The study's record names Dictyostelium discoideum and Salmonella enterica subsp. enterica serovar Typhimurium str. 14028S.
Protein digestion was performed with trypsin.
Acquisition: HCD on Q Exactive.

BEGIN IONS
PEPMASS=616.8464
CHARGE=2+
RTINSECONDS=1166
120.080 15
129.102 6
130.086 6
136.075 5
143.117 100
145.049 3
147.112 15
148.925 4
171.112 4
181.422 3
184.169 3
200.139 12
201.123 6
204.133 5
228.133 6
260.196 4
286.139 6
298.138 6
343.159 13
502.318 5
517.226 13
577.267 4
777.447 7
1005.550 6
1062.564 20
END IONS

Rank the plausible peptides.
(+57.02)-IGDLFQEIIK
Estimated confidence: 85%

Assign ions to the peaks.
120.08,F immonium
129.10,y1-H2O
130.09,y1-NH3
143.12,a1
147.11,y1
171.11,b1
200.14,a2
228.13,b2
260.20,y2
286.14,GDL internal
343.16,b3
502.32,y4
777.45,y6
1005.55,y8
1062.56,y9

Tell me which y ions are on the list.
y1, y2, y4, y6, y8 and y9.

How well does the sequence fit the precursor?
The computed m/z is 616.8479; the error is therefore -2.4 ppm.

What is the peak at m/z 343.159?
m/z 343.159 is due to b3, that is, the first 3 residues (IGD), charge 1+.

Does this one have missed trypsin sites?
Zero missed sites.